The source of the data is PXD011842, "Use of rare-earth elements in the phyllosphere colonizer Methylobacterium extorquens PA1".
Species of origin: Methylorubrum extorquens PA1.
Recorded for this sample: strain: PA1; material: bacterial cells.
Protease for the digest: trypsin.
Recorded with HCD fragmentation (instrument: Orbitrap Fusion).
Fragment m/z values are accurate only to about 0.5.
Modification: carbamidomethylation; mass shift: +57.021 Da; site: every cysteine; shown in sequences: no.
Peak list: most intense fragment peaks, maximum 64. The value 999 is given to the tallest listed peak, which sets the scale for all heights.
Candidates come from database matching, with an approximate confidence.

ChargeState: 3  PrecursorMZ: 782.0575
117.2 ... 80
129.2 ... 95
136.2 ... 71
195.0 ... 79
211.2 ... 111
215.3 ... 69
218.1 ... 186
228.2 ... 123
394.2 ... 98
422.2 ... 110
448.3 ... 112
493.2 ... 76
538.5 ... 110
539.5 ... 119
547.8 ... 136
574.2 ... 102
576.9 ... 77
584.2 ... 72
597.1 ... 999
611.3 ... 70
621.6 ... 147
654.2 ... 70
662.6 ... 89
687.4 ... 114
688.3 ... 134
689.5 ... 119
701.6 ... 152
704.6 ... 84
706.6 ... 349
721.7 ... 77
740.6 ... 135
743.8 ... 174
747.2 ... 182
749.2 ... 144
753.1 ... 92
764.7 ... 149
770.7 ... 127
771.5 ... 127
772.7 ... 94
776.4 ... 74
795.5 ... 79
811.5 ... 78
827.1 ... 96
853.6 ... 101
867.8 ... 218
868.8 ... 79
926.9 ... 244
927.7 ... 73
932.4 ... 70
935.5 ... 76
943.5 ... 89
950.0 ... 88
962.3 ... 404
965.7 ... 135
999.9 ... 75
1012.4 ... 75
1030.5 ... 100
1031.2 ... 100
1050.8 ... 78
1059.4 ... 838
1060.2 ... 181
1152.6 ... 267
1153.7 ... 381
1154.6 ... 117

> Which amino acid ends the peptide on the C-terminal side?
K (lysine).

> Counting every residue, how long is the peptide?
Residue count: 21.

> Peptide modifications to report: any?
No, none.

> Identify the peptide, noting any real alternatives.
VQGHASLLRDDPLMAEYTEAK
Conf.: 99%

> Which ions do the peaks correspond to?
218.1 y2+ +AK; 448.3 y4+ +TE; 611.3 y5+ +Y; 740.6 y6+ +E; 811.5 y7+ +A; 1152.6 y10+ +PLM; 576.9 y10++; 926.9 y16++; 962.3 y17++ +A; 1030.5 y18++ +H; 687.4 y18+++; 1059.4 y19++ +G; 706.6 y19+++; 749.2 y20+++ +Q; 228.2 b2+ +VQ; 422.2 b4+ +GH; 493.2 b5+ +A; 539.5 b10++; 597.1 b11++ +D; 867.8 b16++; 129.2 y1-H2O+; 776.4 parent-H2O+++; 136.2 Y immonium